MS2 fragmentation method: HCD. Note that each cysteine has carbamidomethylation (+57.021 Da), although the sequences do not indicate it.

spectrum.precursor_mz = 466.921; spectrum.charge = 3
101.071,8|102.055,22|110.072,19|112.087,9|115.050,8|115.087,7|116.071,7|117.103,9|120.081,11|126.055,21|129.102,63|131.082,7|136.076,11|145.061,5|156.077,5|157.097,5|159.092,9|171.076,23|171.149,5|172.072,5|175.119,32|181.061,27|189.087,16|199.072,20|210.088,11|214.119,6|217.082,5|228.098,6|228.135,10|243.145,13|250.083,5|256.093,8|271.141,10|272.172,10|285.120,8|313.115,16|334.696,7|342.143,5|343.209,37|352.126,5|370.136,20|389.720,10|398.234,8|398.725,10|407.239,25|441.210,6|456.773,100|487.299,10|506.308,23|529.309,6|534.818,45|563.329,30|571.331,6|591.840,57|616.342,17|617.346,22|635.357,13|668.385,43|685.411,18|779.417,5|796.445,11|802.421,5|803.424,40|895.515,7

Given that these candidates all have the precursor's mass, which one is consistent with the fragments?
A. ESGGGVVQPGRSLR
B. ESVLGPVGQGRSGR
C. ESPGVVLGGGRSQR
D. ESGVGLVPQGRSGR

Option A: ESGGGVVQPGRSLR.

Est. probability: 99%
Ions assigned: {"175.12": "y1", "685.41": "y6", "343.21": "y6^2", "407.24": "y7^2", "456.77": "y8^2", "506.31": "y9^2", "534.82": "y10^2", "563.33": "y11^2", "591.84": "y12^2", "635.36": "y13^2", "217.08": "b2", "571.33": "y5-NH3", "668.39": "y6-NH3", "334.70": "y6-NH3^2", "796.45": "y7-NH3", "398.23": "y7-H2O^2", "398.73": "y7-NH3^2", "895.52": "y8-NH3", "199.07": "b2-H2O", "256.09": "b3-H2O", "313.12": "b4-H2O", "370.14": "b5-H2O", "102.06": "a1", "189.09": "a2", "115.05": "int(GG)", "129.10": "int(GV-CO)", "145.06": "int(SG)", "157.10": "int(GV)", "172.07": "int(GGG)", "214.12": "int(GGV)", "228.14": "int(VQ)", "271.14": "int(GGGV)", "101.07": "Imm-Q", "112.09": "Imm-R-NH3"}